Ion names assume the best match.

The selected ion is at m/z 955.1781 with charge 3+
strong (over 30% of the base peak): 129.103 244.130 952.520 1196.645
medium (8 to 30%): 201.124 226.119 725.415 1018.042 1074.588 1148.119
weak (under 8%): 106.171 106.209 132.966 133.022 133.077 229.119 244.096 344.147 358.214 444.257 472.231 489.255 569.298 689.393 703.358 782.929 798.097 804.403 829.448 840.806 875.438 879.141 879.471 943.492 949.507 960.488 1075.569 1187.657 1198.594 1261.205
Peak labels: 689.393: y7+ | 725.415: y14++ | 782.929: y15++ +D | 952.520: y18++ +PIE | 1018.042: y19++ +M | 1074.588: y20++ +L | 1148.119: y21++ +F | 1196.645: y22++ +P | 879.141: y24+++ +DK | 229.119: b2+ +DI | 344.147: b3+ +D | 569.298: b5+ +KP | 829.448: b7+ +FL | 960.488: b8+ +M | 472.231: b8-NH3++ | 201.124: a2+ | 949.507: precursor-NH3+++ | 244.130: int. DK | 358.214: int. PFL | 489.255: int. PFLM | 879.471: y24+++ 13C
ID: DIDKPFLMPIEDVFSITGRGTVVTGR, probability 90%
Monoisotopic mass: 2862.4950 Da; Precursor error: +6.1 ppm; Explained intensity: 72%; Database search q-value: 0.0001; Protein: Elongation factor Tu (tuf, A0A1M6M036); Residues: 211-236; Residues whose order the peaks leave open: D1-I2, P9-E11, V13-R19, G20-R26

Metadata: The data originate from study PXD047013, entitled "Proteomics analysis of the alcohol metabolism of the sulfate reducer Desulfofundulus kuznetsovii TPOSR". The sample under study is from Desulfofundulus sp. TPOSR. Recorded for this sample: strain: TPOSR (DSM 110707); genome: GCF_011393055.1; material: cells; treatment: lactate (20 mM) as electron donor; time: mid-exponential phase. Digestion of the proteins employed trypsin. The fragmentation method was HCD, and the measurements were made on Orbitrap Exploris 480.